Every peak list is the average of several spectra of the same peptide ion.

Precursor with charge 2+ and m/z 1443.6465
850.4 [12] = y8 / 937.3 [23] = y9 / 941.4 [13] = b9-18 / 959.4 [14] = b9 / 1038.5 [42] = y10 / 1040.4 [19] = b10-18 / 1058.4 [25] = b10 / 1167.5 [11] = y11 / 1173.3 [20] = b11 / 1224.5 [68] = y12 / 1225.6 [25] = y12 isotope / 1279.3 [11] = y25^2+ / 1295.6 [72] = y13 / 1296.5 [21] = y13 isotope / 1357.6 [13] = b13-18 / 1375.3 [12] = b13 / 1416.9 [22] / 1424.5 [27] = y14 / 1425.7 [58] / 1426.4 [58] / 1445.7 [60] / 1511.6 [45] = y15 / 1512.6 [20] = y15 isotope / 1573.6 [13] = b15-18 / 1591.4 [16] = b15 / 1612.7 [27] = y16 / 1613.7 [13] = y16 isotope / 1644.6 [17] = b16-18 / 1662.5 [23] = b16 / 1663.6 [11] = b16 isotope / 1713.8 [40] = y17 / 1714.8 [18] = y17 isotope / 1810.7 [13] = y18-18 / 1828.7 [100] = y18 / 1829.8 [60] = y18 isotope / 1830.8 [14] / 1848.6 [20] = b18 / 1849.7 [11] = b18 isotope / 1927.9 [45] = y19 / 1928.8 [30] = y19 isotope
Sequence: TDLTQGDEVVDTTSEAGETSSTSETTPK
Match probability: 0.90
Modified residues: none; Formula: C115H188N30O56; Bond coverage: 13 of 27

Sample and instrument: The biological source of the sample is Rattus norvegicus. Ions fragmented via CID. Expect fragment mass errors of up to 0.5 m/z.